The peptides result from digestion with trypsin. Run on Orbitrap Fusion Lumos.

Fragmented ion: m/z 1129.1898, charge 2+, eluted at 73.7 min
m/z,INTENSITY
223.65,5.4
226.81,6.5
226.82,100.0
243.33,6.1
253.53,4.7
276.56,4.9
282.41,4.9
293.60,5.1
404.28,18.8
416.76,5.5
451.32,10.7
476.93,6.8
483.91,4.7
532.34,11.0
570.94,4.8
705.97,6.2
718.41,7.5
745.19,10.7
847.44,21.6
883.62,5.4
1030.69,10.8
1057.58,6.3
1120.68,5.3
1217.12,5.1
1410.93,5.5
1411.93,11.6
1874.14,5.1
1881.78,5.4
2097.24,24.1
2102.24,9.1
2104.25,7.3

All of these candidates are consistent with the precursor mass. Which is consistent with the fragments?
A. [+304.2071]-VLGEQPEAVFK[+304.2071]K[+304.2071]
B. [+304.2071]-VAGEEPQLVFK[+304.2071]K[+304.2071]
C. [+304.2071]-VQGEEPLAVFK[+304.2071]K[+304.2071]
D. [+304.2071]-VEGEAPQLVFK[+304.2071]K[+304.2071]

Selected: C, [+304.2071]-VQGEEPLAVFK[+304.2071]K[+304.2071]. Ion types: b and y; matched: 5 for A, 5 for B, 10 for C and 4 for D.

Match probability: 99%
Assignments: 404.28 b1+; 451.32 y1+; 532.34 b2+; 705.97 y7++; 718.41 b4+; 847.44 b5+; 883.62 y2+; 1030.69 y3+; 1057.58 b7+; 1120.68 precursor-NH3++; 1410.93 y7+